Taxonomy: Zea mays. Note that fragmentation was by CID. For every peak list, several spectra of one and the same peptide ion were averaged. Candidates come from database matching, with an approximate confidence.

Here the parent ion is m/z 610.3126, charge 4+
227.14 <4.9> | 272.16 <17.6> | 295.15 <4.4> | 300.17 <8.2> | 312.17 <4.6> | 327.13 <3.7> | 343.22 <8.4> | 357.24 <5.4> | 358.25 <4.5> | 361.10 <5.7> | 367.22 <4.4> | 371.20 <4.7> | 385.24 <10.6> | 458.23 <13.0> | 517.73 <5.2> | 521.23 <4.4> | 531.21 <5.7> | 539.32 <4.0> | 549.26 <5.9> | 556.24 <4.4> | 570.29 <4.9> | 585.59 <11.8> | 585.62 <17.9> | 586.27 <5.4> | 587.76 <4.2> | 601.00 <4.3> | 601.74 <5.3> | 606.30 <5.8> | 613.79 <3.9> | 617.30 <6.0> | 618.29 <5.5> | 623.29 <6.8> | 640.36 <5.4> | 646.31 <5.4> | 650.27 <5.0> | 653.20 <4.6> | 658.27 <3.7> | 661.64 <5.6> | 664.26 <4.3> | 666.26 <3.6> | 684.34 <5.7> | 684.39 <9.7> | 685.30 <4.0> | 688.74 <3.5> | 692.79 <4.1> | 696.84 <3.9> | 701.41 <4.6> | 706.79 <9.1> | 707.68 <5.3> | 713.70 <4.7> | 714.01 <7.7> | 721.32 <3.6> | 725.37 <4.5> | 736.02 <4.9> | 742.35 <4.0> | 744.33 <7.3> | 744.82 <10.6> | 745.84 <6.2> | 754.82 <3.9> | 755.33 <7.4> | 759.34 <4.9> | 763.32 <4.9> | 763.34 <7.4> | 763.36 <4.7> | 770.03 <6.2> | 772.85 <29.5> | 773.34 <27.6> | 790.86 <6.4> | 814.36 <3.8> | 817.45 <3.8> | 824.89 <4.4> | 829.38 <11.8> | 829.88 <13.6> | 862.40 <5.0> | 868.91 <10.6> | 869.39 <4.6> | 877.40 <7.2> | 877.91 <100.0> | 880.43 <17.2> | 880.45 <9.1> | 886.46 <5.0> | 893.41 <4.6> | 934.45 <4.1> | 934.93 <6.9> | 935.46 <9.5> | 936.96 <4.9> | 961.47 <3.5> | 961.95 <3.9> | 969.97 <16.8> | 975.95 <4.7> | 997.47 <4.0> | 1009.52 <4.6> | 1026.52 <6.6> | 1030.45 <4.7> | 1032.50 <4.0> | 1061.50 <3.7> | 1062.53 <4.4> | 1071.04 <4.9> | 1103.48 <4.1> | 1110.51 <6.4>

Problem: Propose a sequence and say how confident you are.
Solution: LWSLALPLGADRDHEFC[Carbamidomethyl]NPVK (99%)

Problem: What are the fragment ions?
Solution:
mz,ion
272.16,SLA internal
300.17,b2
343.22,y3
385.24,SLAL internal
458.23,WSLA internal
585.62,y15 3+
617.30,y5
623.29,y16 3+
684.39,b6
713.70,y19 3+
744.33,y12 2+
744.82,y12 2+ isotope
772.85,y13 2+
829.38,y14 2+
829.88,y14 2+ isotope
868.91,y15-H2O 2+
869.39,y15-NH3 2+
877.91,y15 2+
893.41,y7
934.45,y16 2+
961.47,y17-NH3 2+
961.95,y17-NH3 2+ isotope
969.97,y17 2+
1026.52,y18 2+
1030.45,y8
1061.50,y19-NH3 2+

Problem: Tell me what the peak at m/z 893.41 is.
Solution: What appears at m/z 893.41 is y7, namely the last 7 residues (EFCNPVK), charge 1+.

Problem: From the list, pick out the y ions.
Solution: y3, y5, y7, y8, y12, y13, y14, y15, y16, y17, y18 and y19.